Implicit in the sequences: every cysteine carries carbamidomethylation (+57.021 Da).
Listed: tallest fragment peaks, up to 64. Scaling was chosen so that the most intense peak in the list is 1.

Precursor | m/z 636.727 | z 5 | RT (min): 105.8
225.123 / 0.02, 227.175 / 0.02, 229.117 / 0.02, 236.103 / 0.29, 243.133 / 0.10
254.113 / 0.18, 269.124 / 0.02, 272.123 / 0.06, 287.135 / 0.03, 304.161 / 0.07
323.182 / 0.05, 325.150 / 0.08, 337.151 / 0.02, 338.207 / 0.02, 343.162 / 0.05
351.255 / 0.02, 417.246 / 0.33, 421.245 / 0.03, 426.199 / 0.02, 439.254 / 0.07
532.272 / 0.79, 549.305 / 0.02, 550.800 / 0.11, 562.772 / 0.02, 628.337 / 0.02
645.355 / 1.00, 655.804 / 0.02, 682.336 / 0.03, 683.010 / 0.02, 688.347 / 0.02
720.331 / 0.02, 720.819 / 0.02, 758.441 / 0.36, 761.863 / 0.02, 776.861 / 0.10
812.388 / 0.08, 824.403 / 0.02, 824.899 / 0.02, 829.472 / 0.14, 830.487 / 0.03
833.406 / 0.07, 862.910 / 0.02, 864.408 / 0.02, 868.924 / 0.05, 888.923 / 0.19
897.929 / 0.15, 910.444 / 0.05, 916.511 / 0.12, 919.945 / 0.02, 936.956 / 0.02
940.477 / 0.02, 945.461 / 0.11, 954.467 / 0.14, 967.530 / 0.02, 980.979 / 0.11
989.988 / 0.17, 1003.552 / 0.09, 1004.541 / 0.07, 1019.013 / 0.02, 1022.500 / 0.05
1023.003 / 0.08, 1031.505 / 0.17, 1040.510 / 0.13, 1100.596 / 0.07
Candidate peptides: {"ELLTQMGHLYGHVADELATPSSAILDIER": "99%"}
Elemental formula: C139H223N37O46S; Explained intensity: 78%; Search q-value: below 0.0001; Protein: Aspartate-semialdehyde dehydrogenase (asd, P0A9R0); Taxon: Escherichia coli; Neutral mass: 3178.599 Da; Residues the ladder does not order: E1-L2, L3-H8, L9-D15, P20-S21, E28-R29
Assignments: y2+ (304.16) | y3+ (417.25) | y4+ (532.27) | y5+ (645.36) | y5++ (323.18) | y6+ (758.44) | y7+ (829.47) | y8+ (916.51) | y10+ (1100.60) | y10++ (550.80) | b2+ (243.13) | b8+ (910.44) | b15++ (833.41) | b16++ (897.93) | b17++ (954.47) | b18++ (989.99) | b19++ (1040.51) | y2-NH3+ (287.14) | b2-H2O+ (225.12) | b3-H2O+ (338.21) | b4-H2O+ (439.25) | b15-H2O++ (824.40) | b15-NH3++ (824.90) | b16-H2O++ (888.92) | b17-H2O++ (945.46) | b18-H2O++ (980.98) | b19-H2O++ (1031.51) | LL internal (227.18) | LD internal (229.12) | PSS-H2O internal (254.11) | PSS internal (272.12) | PSSA internal (343.16)

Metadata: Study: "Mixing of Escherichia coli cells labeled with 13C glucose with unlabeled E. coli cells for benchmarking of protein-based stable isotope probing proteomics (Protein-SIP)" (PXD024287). The sample derives from Escherichia coli. Digestion was done with trypsin. Acquired on Q Exactive Plus with HCD.